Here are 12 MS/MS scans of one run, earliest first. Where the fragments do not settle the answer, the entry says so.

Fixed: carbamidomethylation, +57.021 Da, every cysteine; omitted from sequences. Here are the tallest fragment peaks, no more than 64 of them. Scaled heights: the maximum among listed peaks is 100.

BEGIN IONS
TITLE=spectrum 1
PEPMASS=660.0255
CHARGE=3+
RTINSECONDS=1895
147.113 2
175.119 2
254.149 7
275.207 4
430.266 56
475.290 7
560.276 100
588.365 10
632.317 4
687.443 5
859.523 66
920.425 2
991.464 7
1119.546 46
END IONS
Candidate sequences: {"TSVAESLIGLFLNDQELK with an M+1 precursor": "doubtful, 35%"}
Neutral mass: 1977.055 Da (M+1 peak)
Fragment assignments:
147.113  y1
632.317  y5

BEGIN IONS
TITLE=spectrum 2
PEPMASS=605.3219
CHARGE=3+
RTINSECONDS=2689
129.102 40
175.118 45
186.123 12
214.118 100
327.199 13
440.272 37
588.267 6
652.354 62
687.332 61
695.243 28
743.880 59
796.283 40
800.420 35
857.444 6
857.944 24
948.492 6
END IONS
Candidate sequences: {"VNLIESHRPDPDHKR with an M+1 precursor": "fairly confident, 90%"}
Mods: none
Elemental formula: C77H125N27O24
Backbone bonds with an ion: 6 of 14
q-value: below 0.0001
Organism: Pseudomonas putida
Neutral mass: 1812.944 Da (M+1 peak)
Order not fixed by the main ion series: I4-D10, P11-D12, H13-K14
Fragment assignments:
175.118  y1
186.123  a2
214.118  b2
327.199  b3
440.272  y3
652.354  y5
687.332  b12 2+
743.880  y12 2+
800.420  y13 2+
857.444  y14 2+
857.944  y14 2+ isotope

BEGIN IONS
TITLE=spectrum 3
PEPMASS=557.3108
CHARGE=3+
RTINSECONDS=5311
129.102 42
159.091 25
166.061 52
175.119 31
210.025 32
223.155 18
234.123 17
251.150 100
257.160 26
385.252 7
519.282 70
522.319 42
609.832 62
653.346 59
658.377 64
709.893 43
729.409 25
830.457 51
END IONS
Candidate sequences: {"IHLSPDQLKDHPLR with an M+1 precursor": "fairly confident, 90%"}
Mods: none
Elemental formula: C74H121N23O21
Backbone bonds with an ion: 7 of 13
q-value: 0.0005
Organism: Pseudomonas putida
Neutral mass: 1668.911 Da (M+1 peak)
Order not fixed by the main ion series: P5-D10, P12-L13
Fragment assignments:
175.119  y1
223.155  a2
251.150  b2
385.252  y3
519.282  y13 3+
522.319  y4
609.832  y10 2+
653.346  y11 2+
709.893  y12 2+

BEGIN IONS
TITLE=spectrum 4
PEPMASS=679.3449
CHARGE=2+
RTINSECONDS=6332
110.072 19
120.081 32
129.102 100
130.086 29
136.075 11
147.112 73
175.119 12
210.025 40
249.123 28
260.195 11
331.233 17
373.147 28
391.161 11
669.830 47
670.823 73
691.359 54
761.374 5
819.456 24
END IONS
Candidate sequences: {"EFNFKGSTDALK with an M+1 precursor": "confident, 99%"}
Mods: none
Elemental formula: C61H93N15O20
Backbone bonds with an ion: 6 of 11
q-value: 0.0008
Organism: Pseudomonas putida
Neutral mass: 1356.675 Da (M+1 peak)
Order not fixed by the main ion series: E1-N3, G6-D9
Fragment assignments:
120.081  imm. F
129.102  y1-H2O
130.086  y1-NH3
147.112  y1
249.123  a2
260.195  y2
331.233  y3
373.147  b3-H2O
391.161  b3
669.830  prec-H2O 2+
691.359  y7
819.456  y8

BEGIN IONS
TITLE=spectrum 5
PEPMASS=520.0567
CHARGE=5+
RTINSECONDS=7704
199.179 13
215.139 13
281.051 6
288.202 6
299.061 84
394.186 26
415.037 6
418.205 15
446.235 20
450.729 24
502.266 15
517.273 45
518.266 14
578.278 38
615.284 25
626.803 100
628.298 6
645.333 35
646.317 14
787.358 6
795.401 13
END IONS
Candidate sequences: {"RGHCIYLVDDLPSELDDQHRR with an M+2 precursor": "fairly confident, 90%"}
Mods: only the fixed ones
Elemental formula: C109H172N36O36S
Backbone bonds with an ion: 5 of 20
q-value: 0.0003
Organism: Pseudomonas putida
Neutral mass: 2595.247 Da (M+2 peak)
Order not fixed by the main ion series: R1-Y6, V8-D10, S13-R21
Fragment assignments:
394.186  b6 2+
418.205  y10 3+
450.729  b7 2+
578.278  y9 2+
615.284  b10 2+
626.803  y10 2+
787.358  b6

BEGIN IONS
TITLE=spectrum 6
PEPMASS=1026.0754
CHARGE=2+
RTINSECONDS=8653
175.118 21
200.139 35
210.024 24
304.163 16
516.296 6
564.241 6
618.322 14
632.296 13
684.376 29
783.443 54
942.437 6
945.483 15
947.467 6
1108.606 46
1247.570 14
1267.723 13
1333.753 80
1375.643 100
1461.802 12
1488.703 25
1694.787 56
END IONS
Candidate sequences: {"IALYQGAPKPLDVPGNLQR with an M+1 precursor": "fairly confident, 90%"}
Mods: none
Elemental formula: C93H152N26O26
Backbone bonds with an ion: 6 of 18
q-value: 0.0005
Organism: Pseudomonas putida
Neutral mass: 2050.136 Da (M+1 peak)
Order not fixed by the main ion series: I1-Q5, G6-A7, P8-K9, P10-D12, P14-Q18
Fragment assignments:
175.118  y1
684.376  y6
783.443  y7
1108.606  y10
1333.753  y12
1461.802  y14

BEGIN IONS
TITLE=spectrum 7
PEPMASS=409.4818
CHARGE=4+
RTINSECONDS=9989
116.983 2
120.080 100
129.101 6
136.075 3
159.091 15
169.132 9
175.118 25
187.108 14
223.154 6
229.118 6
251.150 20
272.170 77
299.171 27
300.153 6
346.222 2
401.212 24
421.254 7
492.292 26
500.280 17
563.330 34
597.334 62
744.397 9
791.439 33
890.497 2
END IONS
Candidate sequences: {"HLIGAAIDVFPVEPR with an M+1 precursor": "confident, 99%"}
Mods: none
Elemental formula: C76H120N20O20
Backbone bonds with an ion: 11 of 14
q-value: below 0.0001
Organism: Pseudomonas putida
Neutral mass: 1633.898 Da (M+1 peak)
Order not fixed by the main ion series: H1-L2, I3-G4, I7-D8
Fragment assignments:
120.080  imm. F
175.118  y1
223.154  a2
229.118  internal-ID
251.150  b2
272.170  y2
299.171  y5 2+
300.153  internal-AID
346.222  b3-H2O
401.212  y3
421.254  b4
492.292  b5
500.280  y4
563.330  b6
597.334  y5
744.397  y6
791.439  b8
890.497  b9

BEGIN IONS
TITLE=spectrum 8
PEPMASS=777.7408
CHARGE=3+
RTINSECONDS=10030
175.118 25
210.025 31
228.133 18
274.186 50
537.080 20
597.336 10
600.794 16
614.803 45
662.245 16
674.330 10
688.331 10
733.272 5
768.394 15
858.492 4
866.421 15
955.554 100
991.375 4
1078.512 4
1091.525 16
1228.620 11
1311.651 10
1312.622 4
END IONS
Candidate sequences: {"AEACLAHLPQHFPGVIISDVR with an M+1 precursor": "fairly confident, 90%"}
Mods: only the fixed ones
Elemental formula: C104H164N30O29S
Backbone bonds with an ion: 7 of 20
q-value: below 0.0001
Organism: Pseudomonas putida
Neutral mass: 2330.201 Da (M+1 peak)
Order not fixed by the main ion series: A1-L8, P9-Q10, G14-D19
Fragment assignments:
175.118  y1
274.186  y2
614.803  b11 2+
688.331  b12 2+
858.492  y8
866.421  b8
955.554  y9
1091.525  b10

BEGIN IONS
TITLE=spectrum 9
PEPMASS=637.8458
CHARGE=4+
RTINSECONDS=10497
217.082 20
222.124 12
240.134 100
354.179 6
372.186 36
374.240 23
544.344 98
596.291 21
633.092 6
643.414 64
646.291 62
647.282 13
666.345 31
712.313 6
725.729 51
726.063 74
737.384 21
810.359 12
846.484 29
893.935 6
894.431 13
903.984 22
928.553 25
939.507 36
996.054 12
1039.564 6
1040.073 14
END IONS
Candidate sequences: {"EKNPSLADDELRHIGEVVGIGAVK with an M+2 precursor": "tentative, 50%", "EKNPSLADEDLRHIGEVVGIGAVK with an M+2 precursor": "doubtful, 35%"}
The evidence is split between these peptides.
Neutral mass: 2547.354 Da (M+2 peak)
Fragment assignments under the best match:
240.134  b2-H2O
354.179  b3-H2O
372.186  b3
374.240  y4
544.344  y6
633.092  prec-NH3 4+
643.414  y7
725.729  y21 3+
726.063  y21 3+ isotope
846.484  y16 2+
893.935  b16-H2O 2+
894.431  b16-NH3 2+
903.984  y17 2+
928.553  y10
939.507  y18 2+
996.054  y19 2+
1039.564  y20 2+
1040.073  y20 2+ isotope

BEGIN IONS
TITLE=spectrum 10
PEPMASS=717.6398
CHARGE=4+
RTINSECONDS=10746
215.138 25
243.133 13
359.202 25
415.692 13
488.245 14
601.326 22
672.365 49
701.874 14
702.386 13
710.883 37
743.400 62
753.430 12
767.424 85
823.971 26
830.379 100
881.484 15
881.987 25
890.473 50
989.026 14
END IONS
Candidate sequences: {"RVLARPGHFMPASLIDSQFAALESPR with an M+1 precursor": "fairly confident, 90%"}
Mods: none
Elemental formula: C128H204N38O35S
Backbone bonds with an ion: 10 of 25
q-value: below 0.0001
Organism: Pseudomonas putida
Neutral mass: 2866.530 Da (M+1 peak)
Order not fixed by the main ion series: R1-S13, S17-Q18, S24-R26
Fragment assignments:
215.138  internal-LE-CO
243.133  internal-LE
359.202  y3
488.245  y4
601.326  y5
672.365  y6
701.874  b13-H2O 2+
710.883  b13 2+
743.400  y7
767.424  b14 2+
823.971  b15 2+
881.484  b16 2+
881.987  b16 2+ isotope
890.473  y8
989.026  b18 2+

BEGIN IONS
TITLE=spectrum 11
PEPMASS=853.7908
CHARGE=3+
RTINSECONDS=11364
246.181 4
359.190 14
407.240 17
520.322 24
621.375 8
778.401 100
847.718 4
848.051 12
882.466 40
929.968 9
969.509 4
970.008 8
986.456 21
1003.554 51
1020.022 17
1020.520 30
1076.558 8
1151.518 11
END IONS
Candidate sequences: {"VGLHLTGPLDPHTGWIRDFAEVK with an M+1 precursor": "tentative, 60%"}
Neutral mass: 2558.351 Da (M+1 peak)
Fragment assignments:
246.181  y2
407.240  b4
520.322  b5
621.375  b6
778.401  y13 2+
969.509  y17 2+
970.008  y17 2+ isotope
1003.554  b10
1020.022  y18 2+
1020.520  y18 2+ isotope
1076.558  y19 2+

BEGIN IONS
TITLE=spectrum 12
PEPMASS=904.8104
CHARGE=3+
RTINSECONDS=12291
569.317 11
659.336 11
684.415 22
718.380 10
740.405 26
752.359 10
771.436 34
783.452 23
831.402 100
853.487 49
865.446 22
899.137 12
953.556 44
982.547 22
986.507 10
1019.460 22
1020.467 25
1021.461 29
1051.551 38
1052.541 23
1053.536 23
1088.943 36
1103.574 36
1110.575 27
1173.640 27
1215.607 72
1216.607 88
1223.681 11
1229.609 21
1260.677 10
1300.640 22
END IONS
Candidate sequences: {"RNLDQLIEQINNSGYGLTLGVHTR with an M+1 precursor": "fairly confident, 85%"}
Mods: none
Elemental formula: C116H191N37O38
Backbone bonds with an ion: 10 of 23
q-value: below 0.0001
Organism: Pseudomonas putida
Neutral mass: 2711.409 Da (M+1 peak)
Order not fixed by the main ion series: R1-L6, G14-Y15, G16-L17, T18-L19, G20-R24
Fragment assignments:
569.317  y5
740.405  b6
783.452  y7
853.487  b7
865.446  y16 2+
953.556  y9
982.547  b8
986.507  y18 2+
1110.575  b9
1173.640  y11
1223.681  b10
1260.677  y12

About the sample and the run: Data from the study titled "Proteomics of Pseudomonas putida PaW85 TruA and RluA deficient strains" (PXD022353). Source species: Pseudomonas putida KT2440. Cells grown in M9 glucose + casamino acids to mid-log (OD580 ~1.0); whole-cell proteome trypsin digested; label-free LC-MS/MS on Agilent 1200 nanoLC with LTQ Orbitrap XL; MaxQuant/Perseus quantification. Recorded for this sample: strain: PaW85 (KT2440 isogenic); material: whole cells; genotype: wild type; medium: M9 glucose + casamino acids; time: mid-log phase. The sample was digested using trypsin. Instrument used: LTQ Orbitrap XL.